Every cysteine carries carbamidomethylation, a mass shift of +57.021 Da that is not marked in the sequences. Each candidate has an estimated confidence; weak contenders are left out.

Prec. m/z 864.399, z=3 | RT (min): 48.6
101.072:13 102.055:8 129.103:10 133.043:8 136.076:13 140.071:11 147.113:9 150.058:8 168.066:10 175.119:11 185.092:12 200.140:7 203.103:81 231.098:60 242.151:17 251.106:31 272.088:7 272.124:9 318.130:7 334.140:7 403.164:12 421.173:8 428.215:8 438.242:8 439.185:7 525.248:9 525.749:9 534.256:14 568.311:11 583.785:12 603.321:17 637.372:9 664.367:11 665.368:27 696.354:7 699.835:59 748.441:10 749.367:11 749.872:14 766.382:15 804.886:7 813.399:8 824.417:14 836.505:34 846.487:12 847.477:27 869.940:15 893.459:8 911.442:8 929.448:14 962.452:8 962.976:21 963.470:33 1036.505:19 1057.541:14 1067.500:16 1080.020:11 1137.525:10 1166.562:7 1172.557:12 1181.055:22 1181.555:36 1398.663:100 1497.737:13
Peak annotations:
- 175.12: y(1) +R
- 603.32: y(6)
- 766.38: y(7) +Y
- 929.45: y(8) +Y
- 1057.54: y(9) +K
- 1172.56: y(10) +D
- 1398.66: y(12) +PE
- 699.84: y(12)^2
- 1497.74: y(13) +V
- 749.37: y(13)^2
- 813.40: y(14)^2 +Q
- 869.94: y(15)^2 +I
- 962.98: y(17)^2 +GE
- 1036.51: y(18)^2 +F
- 1080.02: y(19)^2 +S
- 1137.53: y(20)^2 +D
- 1181.06: y(21)^2 +S
- 231.10: b(2) +TE
- 318.13: b(3) +S
- 911.44: y(8)-18
- 804.89: y(14)-17^2
- 203.10: a(2)
- 242.15: int(IQ)
- 334.14: int(FGE)
- 421.17: int(SFGE)
- 428.22: int(GEIQ)
- 101.07: imm Q
- 102.06: imm E
- 136.08: imm Y
- 749.87: y(13)^2+i
- 963.47: y(17)^2+i
- 1181.56: y(21)^2+i
Peptide candidates:
1. TESDSFGEIQVPEDKYYGAQTAR, 90%
Modifications: none
Elemental formula: C112H167N29O42
Source protein: fumarate hydratase (LOC116294387, A0A6P8HN98)

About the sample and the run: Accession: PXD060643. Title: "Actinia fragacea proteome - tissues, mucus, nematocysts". Sample origin: Actinia fragacea. Recorded for this sample: extract: SDT buffer protein extract, trypsin digest. Cleaved with trypsin. MS instrument: Q Exactive HF | fragmentation: HCD.